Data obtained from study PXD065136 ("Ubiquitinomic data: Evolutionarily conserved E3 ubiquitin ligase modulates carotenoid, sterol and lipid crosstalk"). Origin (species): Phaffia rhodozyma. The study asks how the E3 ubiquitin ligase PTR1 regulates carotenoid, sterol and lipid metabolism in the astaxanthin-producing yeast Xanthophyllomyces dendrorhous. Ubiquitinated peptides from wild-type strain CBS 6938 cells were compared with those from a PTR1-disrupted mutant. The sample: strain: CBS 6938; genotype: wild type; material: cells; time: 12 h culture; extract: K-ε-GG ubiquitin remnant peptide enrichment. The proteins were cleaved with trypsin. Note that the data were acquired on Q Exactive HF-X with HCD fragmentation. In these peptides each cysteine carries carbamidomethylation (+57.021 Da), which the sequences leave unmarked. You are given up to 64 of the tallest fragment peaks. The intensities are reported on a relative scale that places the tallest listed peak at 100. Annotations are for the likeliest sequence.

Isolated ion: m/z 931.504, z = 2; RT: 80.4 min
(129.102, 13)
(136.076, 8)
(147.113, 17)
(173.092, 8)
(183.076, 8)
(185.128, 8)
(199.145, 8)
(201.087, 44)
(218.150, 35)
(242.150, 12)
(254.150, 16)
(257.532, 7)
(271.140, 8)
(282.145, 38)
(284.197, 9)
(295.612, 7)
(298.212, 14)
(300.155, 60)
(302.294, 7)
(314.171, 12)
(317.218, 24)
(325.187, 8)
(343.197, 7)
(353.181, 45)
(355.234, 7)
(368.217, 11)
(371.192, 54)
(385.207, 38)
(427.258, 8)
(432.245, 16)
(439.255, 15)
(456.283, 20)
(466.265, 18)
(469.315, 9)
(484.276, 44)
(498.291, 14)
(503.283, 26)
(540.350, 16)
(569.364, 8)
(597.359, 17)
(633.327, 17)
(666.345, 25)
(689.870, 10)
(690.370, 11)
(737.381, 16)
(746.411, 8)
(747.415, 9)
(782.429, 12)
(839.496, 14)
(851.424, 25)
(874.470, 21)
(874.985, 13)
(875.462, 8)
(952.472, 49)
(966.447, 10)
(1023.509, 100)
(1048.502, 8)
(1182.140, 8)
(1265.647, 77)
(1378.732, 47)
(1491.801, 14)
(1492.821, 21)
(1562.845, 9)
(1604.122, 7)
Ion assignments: 129.102 [y1-H2O]; 136.076 [imm. Y]; 147.113 [y1]; 173.092 [a2]; 183.076 [b2-H2O]; 185.128 [AL internal]; 201.087 [b2]; 218.150 [y2]; 242.150 [AVA internal]; 282.145 [b3-H2O]; 284.197 [VAL internal]; 298.212 [ALL internal]; 300.155 [b3]; 317.218 [y3]; 343.197 [a4]; 353.181 [b4-H2O]; 355.234 [AVAL internal]; 371.192 [b4]; 432.245 [y4]; 456.283 [a5]; 466.265 [b5-H2O]; 469.315 [LLK(+114.04) internal]; 484.276 [b5]; 503.283 [y5]; 540.350 [ALLK(+114.04) internal]; 569.364 [a6]; 597.359 [b6]; 633.327 [y11++]; 666.345 [y6]; 689.870 [y12++]; 690.370 [y12++ isotope]; 737.381 [y7]; 746.411 [y13++]; 839.496 [b7]; 851.424 [y8]; 952.472 [y9]; 1023.509 [y10]; 1265.647 [y11]; 1378.732 [y12]; 1562.845 [y14]
Hits:
* EAVALLK(+114.04)ATNAYADVAK (confidence 99%)
Mods: a diglycine remnant of ubiquitin on K7
Calculated mass: 1860.9945 Da
Intensity explained: 77%
Cleavages seen: 15 of 16
Stretches of unproven order: E1-A2